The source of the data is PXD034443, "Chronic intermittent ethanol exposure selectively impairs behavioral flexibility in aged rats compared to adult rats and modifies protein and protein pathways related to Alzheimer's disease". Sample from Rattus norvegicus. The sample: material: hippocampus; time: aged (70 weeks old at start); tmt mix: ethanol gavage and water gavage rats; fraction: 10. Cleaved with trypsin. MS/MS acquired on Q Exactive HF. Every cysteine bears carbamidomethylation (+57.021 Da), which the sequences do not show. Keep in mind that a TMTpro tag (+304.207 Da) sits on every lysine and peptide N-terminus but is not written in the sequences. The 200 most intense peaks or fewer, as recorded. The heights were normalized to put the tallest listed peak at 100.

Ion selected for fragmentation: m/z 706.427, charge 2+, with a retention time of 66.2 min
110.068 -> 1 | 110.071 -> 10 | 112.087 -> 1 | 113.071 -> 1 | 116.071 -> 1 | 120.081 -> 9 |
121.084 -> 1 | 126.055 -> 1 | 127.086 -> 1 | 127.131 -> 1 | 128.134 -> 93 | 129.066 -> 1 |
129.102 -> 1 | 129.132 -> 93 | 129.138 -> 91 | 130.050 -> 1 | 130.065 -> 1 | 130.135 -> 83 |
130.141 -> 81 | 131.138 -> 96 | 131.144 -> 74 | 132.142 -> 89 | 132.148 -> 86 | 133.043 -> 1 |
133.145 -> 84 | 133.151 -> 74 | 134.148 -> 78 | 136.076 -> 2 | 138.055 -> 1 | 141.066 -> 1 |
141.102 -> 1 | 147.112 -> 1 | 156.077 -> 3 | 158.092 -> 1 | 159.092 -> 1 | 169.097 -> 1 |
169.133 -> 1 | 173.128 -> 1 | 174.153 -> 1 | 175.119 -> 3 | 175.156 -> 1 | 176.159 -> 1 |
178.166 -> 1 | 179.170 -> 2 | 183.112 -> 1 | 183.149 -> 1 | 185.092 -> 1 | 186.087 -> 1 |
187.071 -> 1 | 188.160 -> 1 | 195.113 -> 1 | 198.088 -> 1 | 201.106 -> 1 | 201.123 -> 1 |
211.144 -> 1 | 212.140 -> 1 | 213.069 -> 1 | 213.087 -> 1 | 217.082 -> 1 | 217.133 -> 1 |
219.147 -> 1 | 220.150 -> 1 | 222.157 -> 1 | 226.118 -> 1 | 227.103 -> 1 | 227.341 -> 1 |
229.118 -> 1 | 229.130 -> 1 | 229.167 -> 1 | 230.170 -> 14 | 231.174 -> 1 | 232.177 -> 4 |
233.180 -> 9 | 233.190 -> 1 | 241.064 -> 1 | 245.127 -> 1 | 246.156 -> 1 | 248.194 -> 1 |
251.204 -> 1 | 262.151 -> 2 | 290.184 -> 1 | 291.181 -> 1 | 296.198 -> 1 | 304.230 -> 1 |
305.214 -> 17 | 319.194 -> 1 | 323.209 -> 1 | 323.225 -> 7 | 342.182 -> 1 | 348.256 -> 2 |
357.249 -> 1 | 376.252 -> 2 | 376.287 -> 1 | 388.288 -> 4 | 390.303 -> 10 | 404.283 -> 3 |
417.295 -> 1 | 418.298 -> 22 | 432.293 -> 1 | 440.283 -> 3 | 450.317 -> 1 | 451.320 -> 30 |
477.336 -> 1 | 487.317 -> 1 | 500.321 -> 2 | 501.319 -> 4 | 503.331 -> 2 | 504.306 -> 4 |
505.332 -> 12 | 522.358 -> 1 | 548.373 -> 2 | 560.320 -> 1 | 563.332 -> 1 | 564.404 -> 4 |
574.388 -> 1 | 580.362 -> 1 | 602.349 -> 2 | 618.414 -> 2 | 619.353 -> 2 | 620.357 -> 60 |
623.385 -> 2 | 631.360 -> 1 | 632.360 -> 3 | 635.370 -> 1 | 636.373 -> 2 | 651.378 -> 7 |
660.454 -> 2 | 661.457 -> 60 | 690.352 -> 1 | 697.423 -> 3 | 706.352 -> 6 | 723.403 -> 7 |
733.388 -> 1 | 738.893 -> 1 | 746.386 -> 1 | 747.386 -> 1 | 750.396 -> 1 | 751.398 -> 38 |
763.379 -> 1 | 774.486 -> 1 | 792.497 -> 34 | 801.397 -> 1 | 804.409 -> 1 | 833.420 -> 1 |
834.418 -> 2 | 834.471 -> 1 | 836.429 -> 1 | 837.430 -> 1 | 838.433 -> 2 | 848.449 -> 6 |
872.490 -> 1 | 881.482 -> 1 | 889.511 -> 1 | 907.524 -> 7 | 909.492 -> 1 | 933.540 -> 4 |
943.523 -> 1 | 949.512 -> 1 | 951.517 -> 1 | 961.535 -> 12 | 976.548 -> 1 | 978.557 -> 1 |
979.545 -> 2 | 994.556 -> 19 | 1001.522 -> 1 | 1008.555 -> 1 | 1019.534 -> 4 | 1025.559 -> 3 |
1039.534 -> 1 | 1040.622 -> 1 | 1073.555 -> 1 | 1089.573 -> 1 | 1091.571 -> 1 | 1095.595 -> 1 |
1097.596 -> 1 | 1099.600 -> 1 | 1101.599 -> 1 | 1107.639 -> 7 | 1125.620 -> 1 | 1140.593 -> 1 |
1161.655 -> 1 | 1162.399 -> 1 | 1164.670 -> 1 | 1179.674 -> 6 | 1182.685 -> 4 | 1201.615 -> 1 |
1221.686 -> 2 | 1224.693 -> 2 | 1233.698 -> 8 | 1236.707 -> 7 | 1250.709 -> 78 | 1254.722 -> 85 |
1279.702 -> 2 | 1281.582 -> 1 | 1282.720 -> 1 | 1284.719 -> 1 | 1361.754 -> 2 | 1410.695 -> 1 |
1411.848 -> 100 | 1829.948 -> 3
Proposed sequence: LSDMPLK 99%
Chemical formula: C51[13C]14H112N10[15N]4O17S
Intensity explained: 78%
Backbone bonds with an ion: 6 of 6
Neutral mass: 1410.839 Da
Peaks accounted for:
| m/z | ion |
|---|---|
| 1411.848 | prec |
| 131.138 | tag reporter |
| 128.134 | tag reporter |
| 129.132 | tag reporter |
| 129.138 | tag reporter |
| 132.142 | tag reporter |
| 132.148 | tag reporter |
| 133.145 | tag reporter |
| 130.135 | tag reporter |
| 130.141 | tag reporter |
| 134.148 | tag reporter |
| 131.144 | tag reporter |
| 133.151 | tag reporter |
| 661.457 | y_3 |
| 620.357 | b_3 |
| 751.398 | b_4 |
| 792.497 | y_4 |
| 451.320 | y_1 |
| 418.298 | b_1 |
| 994.556 | y_6 |
| 305.214 | whole tag |
| 505.332 | b_2 |
| 961.535 | b_6 |
| 390.303 | a_1 |
| 907.524 | y_5 |
| 723.403 | a_4 |
| 848.449 | b_5 |
| 564.404 | y_2 |
| 933.540 | a_6 |
| 697.423 | prec-H2O(2+) |
| 602.349 | b_3-H2O |
| 487.317 | b_2-H2O |
| 774.486 | y_4-H2O |
| 127.131 | tag reporter |
| 889.511 | y_5-H2O |
| 477.336 | a_2 |
| 183.149 | PL-CO internal |
| 342.182 | MPL internal |
| 976.548 | y_6-H2O |
| 733.388 | b_4-H2O |
| 211.144 | PL internal |
| 943.523 | b_6-H2O |